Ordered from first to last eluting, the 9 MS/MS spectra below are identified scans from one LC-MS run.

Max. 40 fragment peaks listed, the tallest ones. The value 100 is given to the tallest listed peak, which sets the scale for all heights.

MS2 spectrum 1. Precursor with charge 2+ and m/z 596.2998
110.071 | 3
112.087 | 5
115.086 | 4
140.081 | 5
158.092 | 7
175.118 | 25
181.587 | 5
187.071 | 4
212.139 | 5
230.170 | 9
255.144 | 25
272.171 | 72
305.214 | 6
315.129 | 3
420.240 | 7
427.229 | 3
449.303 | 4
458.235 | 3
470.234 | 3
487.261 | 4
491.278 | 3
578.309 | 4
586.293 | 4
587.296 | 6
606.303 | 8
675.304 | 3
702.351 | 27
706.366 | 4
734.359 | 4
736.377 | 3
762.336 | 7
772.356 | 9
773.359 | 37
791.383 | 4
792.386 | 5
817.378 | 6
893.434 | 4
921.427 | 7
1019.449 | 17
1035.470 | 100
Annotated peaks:
| m/z | ion |
|---|---|
| 175.118 | y1 |
| 272.171 | y2 |
| 458.235 | y4 |
| 586.293 | y5 |
| 772.356 | y7 |
| 420.240 | b1 |
| 606.303 | b3 |
| 734.359 | b4 |
| 791.383 | b5 |
| 158.092 | y1-NH3 |
| 255.144 | y2-NH3 |
| 578.309 | a3 |
| 706.366 | a4 |
| 587.296 | prec-H2O(2+) |
| 315.129 | int(GEQ) |
| 112.087 | imm. R-NH3 |
| 305.214 | whole tag |
Proposed sequence: (tmtpro)-DGEQGEPR - secure

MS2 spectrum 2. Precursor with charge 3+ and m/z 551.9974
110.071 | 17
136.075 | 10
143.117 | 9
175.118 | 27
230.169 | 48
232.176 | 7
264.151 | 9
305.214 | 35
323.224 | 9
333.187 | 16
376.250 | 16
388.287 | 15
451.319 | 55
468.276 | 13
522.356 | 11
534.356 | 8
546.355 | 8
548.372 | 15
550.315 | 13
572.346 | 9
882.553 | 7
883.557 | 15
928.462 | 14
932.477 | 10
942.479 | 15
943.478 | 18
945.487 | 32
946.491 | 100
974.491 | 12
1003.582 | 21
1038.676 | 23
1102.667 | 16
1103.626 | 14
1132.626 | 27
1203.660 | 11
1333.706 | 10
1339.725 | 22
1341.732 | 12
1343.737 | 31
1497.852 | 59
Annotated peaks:
| m/z | ion |
|---|---|
| 451.319 | y1 |
| 522.356 | y2 |
| 1003.582 | b6 |
| 1132.626 | b7 |
| 1203.660 | b8 |
| 572.346 | b2-NH3 |
| 305.214 | whole tag |
Proposed sequence: (tmtpro)-RQVSVEEAK(tmtpro) - probable

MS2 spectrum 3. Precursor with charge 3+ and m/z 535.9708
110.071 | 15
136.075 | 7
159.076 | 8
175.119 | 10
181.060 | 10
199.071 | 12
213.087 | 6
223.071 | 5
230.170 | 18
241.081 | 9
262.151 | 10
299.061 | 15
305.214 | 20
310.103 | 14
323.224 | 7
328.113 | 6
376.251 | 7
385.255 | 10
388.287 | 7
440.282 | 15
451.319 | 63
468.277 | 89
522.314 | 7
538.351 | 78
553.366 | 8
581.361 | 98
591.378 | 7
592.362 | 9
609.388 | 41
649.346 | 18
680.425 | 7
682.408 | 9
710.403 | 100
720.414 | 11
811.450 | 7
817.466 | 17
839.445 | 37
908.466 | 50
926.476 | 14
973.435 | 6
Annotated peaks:
| m/z | ion |
|---|---|
| 451.319 | y1 |
| 538.351 | y2 |
| 609.388 | y3 |
| 680.425 | y4 |
| 468.277 | b1 |
| 581.361 | b2 |
| 710.403 | b3 |
| 839.445 | b4 |
| 926.476 | b5 |
| 591.378 | y3-H2O |
| 592.362 | y3-NH3 |
| 908.466 | b5-H2O |
| 440.282 | a1 |
| 553.366 | a2 |
| 682.408 | a3 |
| 811.450 | a4 |
| 159.076 | int(SA) |
| 136.075 | imm. Y |
| 305.214 | whole tag |
Proposed sequence: (tmtpro)-YIEESAASK(tmtpro) - secure

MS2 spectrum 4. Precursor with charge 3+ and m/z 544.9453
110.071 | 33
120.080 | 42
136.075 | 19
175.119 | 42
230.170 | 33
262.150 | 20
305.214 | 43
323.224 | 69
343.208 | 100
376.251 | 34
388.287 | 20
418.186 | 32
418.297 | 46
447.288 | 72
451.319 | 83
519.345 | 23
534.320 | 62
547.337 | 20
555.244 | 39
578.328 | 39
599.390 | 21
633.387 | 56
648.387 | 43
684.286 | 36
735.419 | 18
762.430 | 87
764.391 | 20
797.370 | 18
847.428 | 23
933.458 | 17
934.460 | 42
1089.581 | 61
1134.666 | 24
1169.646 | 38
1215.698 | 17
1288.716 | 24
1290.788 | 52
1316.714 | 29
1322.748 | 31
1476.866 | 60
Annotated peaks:
| m/z | ion |
|---|---|
| 175.119 | y1 |
| 418.297 | b1 |
| 547.337 | b2 |
| 735.419 | b4 |
| 519.345 | a2 |
| 136.075 | imm. Y |
| 305.214 | whole tag |
Proposed sequence: (tmtpro)-LESTLNYGM(ox)ER - probable

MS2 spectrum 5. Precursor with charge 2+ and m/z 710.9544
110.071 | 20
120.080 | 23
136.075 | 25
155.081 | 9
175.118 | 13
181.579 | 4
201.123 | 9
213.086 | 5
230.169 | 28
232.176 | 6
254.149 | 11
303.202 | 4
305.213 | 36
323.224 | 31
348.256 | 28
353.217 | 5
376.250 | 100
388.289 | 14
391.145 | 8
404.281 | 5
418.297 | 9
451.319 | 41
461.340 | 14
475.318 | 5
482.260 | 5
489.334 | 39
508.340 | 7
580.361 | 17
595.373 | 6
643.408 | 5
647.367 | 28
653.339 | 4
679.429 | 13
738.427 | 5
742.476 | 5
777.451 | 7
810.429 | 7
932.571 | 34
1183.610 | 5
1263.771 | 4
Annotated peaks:
| m/z | ion |
|---|---|
| 451.319 | y1 |
| 580.361 | y2 |
| 679.429 | y3 |
| 932.571 | y6 |
| 376.250 | b1 |
| 489.334 | b2 |
| 643.408 | b4 |
| 742.476 | b5 |
| 348.256 | a1 |
| 461.340 | a2 |
| 155.081 | int(PG) |
| 254.149 | int(PGV) |
| 353.217 | int(PGVV) |
| 482.260 | int(PGVVE) |
| 305.213 | whole tag |
Proposed sequence: (tmtpro)-AIPGVVEK(tmtpro) - secure

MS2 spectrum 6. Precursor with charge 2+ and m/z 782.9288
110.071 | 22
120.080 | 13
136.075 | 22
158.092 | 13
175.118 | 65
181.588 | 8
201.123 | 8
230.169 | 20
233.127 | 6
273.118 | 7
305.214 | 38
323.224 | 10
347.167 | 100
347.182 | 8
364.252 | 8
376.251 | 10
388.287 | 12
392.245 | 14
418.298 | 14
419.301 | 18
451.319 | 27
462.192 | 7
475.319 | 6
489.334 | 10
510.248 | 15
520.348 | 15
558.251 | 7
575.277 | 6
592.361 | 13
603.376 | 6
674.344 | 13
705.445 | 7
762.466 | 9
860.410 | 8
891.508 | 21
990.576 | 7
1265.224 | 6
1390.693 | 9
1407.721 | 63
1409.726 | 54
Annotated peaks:
| m/z | ion |
|---|---|
| 175.118 | y1 |
| 347.167 | y3 |
| 462.192 | y4 |
| 575.277 | y5 |
| 674.344 | y6 |
| 860.410 | y8 |
| 392.245 | b1 |
| 592.361 | b3 |
| 705.445 | b4 |
| 762.466 | b5 |
| 891.508 | b6 |
| 990.576 | b7 |
| 158.092 | y1-NH3 |
| 273.118 | y2-NH3 |
| 558.251 | y5-NH3 |
| 364.252 | a1 |
| 201.123 | int(LS) |
| 305.214 | whole tag |
Proposed sequence: (tmtpro)-SLSLGEVLDGDR - secure

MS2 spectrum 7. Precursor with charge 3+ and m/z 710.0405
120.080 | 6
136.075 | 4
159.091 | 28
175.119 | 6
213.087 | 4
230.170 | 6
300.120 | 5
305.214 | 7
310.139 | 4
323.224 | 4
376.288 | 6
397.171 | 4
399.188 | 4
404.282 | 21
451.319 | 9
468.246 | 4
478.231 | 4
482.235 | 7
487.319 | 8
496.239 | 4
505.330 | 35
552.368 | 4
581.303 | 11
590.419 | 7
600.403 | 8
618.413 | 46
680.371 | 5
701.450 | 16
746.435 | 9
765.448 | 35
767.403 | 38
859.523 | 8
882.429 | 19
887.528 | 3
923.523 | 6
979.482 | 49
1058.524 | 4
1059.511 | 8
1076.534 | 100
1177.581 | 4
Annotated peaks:
| m/z | ion |
|---|---|
| 175.119 | y1 |
| 482.235 | y4 |
| 581.303 | y5 |
| 680.371 | y6 |
| 767.403 | y7 |
| 882.429 | y8 |
| 979.482 | y9 |
| 1076.534 | y10 |
| 1177.581 | y11 |
| 404.282 | b1 |
| 505.330 | b2 |
| 618.413 | b3 |
| 765.448 | b4 |
| 1058.524 | y10-H2O |
| 1059.511 | y10-NH3 |
| 487.319 | b2-H2O |
| 600.403 | b3-H2O |
| 701.450 | b4-CH4SO |
| 887.528 | b5-CH4SO |
| 376.288 | a1 |
| 590.419 | a3 |
| 213.087 | int(PD) |
| 300.120 | int(PDS) |
| 310.139 | int(PPD) |
| 397.171 | int(PPDS) |
| 399.188 | int(PDSV) |
| 496.239 | int(PPDSV) |
| 136.075 | imm. Y |
| 159.091 | imm. W |
| 305.214 | whole tag |
Proposed sequence: (tmtpro)-VTIM(ox)WTPPDSVVSGYR - secure

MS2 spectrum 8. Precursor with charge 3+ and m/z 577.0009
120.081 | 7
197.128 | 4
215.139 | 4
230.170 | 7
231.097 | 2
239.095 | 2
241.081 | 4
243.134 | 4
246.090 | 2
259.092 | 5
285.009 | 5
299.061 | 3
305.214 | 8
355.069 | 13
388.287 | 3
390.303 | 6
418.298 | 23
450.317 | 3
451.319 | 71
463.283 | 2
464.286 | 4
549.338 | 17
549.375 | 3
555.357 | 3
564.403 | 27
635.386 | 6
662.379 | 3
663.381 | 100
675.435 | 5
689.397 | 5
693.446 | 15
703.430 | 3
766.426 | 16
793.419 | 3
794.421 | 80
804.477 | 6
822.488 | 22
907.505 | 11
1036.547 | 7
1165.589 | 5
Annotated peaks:
| m/z | ion |
|---|---|
| 451.319 | y1 |
| 564.403 | y2 |
| 693.446 | y3 |
| 822.488 | y4 |
| 418.298 | b1 |
| 549.338 | b2 |
| 663.381 | b3 |
| 794.421 | b4 |
| 907.505 | b5 |
| 1036.547 | b6 |
| 1165.589 | b7 |
| 675.435 | y3-H2O |
| 804.477 | y4-H2O |
| 390.303 | a1 |
| 635.386 | a3 |
| 766.426 | a4 |
| 215.139 | int(IE-CO) |
| 231.097 | int(EE-CO) |
| 241.081 | int(EE-H2O) |
| 243.134 | int(IE) |
| 246.090 | int(MN) |
| 259.092 | int(EE) |
| 305.214 | whole tag |
Proposed sequence: (tmtpro)-IMNMIEEIK(tmtpro) - secure

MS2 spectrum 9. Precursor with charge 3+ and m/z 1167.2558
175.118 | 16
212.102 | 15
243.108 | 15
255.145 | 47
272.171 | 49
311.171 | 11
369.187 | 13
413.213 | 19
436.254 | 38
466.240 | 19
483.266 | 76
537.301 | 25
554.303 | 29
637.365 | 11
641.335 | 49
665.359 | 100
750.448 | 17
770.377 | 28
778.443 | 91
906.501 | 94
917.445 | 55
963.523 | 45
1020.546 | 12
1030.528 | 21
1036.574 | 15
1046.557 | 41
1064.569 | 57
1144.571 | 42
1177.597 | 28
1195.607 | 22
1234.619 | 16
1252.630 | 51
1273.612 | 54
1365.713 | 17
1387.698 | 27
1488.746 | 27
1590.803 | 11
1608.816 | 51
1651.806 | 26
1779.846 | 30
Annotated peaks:
| m/z | ion |
|---|---|
| 175.118 | y1 |
| 272.171 | y2 |
| 483.266 | y4 |
| 554.303 | y5 |
| 641.335 | y6 |
| 770.377 | y7 |
| 917.445 | y8 |
| 1030.528 | y9 |
| 1144.571 | y10 |
| 1273.612 | y11 |
| 1779.846 | y15 |
| 436.254 | b1 |
| 537.301 | b2 |
| 665.359 | b3 |
| 778.443 | b4 |
| 906.501 | b5 |
| 963.523 | b6 |
| 1064.569 | b7 |
| 1195.607 | b8 |
| 1252.630 | b9 |
| 1365.713 | b10 |
| 255.145 | y2-NH3 |
| 369.187 | y3-NH3 |
| 466.240 | y4-NH3 |
| 1046.557 | b7-H2O |
| 1177.597 | b8-H2O |
| 1234.619 | b9-H2O |
| 637.365 | a3 |
| 750.448 | a4 |
| 1036.574 | a7 |
| 212.102 | int(PN) |
| 243.108 | int(GNA) |
Proposed sequence: (tmtpro)-MTQLQGTMGLGNAIEYTIENIFESAPNPR - secure

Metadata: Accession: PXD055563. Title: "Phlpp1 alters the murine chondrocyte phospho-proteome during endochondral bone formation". Sample: Mus musculus. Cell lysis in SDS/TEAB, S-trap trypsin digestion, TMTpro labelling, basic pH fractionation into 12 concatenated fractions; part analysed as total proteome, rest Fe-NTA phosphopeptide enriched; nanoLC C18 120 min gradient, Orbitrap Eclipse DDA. The sample: material: chondrocytes; extract: total protein (unenriched); fraction: 12. Proteins were subjected to digestion with trypsin.